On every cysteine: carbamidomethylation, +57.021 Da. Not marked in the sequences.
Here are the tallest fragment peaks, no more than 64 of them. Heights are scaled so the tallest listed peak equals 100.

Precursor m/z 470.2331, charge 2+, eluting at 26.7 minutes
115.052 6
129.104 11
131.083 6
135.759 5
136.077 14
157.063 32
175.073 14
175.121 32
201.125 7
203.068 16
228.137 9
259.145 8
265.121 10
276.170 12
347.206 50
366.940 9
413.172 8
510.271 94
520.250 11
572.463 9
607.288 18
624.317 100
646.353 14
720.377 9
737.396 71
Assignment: SDLNYATR, probability 99%
Mods: none | Theoretical neutral mass: 938.4458 Da | Matched intensity: 79% | Bonds covered: 6 of 7 | From protein: Eukaryotic translation initiation factor 3 subunit A (EIF3A, Q14152) | Species: Homo sapiens | Stretches of unproven order: S1-D2
Peak identities:
y5 624.317
y4 510.271
y6 737.396
y3 347.206
y1 175.121
y5-NH3 607.288
b2 203.068
a2 175.073
imm Y 136.077
y2 276.170
internal-LN 228.137
y6-NH3 720.377
y2-NH3 259.145
b4-NH3 413.172

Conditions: The sample was sourced from Homo sapiens. Fragmentation | HCD.